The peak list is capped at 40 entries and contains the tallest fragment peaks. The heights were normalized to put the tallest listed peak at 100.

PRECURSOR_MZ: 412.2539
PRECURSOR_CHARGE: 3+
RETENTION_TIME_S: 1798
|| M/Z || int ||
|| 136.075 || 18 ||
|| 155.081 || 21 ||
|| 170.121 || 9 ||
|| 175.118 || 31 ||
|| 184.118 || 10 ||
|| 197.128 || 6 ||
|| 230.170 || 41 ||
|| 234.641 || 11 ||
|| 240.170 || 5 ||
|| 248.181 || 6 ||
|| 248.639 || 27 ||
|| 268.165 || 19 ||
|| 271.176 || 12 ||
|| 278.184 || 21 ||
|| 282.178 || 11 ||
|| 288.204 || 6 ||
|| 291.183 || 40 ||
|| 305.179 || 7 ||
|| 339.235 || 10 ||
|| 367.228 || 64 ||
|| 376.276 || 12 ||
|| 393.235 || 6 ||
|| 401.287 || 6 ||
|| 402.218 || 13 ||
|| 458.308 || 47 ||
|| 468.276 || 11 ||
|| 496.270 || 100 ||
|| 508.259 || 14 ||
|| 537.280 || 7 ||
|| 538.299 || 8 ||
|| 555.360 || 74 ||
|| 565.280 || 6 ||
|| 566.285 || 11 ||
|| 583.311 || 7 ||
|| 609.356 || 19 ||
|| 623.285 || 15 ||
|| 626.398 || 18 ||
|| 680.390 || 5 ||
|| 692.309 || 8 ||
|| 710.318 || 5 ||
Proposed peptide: [+229.1629]-HEIAPGIIR
How sure: confident, 99%
Other candidates: -
Mods: a TMT 6/10/11-plex tag on the N-terminus | Elemental formula: C53[13C]4H96N15[15N]O14 | Calculated monoisotopic mass: 1233.7396 Da | Precursor mass error: +0.2 ppm | Share of listed intensity explained: 72% | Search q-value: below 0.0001 | Neutral mass: 1233.740 Da
Assignments:
175.118 y1 +R
288.204 y2 +I
401.287 y3 +I
458.308 y4 +G
555.360 y5 +P
278.184 y5 2+
626.398 y6 +A
367.228 b1 +[+229.1629]-H
184.118 b1 2+
496.270 b2 +E
248.639 b2 2+
609.356 b3 +I
305.179 b3 2+
680.390 b4 +A
271.176 y2-NH3
339.235 a1
468.276 a2
155.081 internal PG
268.165 internal PGI
230.170 whole tag

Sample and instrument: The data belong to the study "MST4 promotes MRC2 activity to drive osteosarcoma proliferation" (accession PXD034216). Biological source: Homo sapiens. Sample conditions: strain: SaOS-2; material: osteosarcoma cells; tmt mix: MST4 overexpression and empty vector control, three replicates each. Proteins were cut into peptides with trypsin. Note that the data were acquired on Orbitrap Fusion with HCD fragmentation.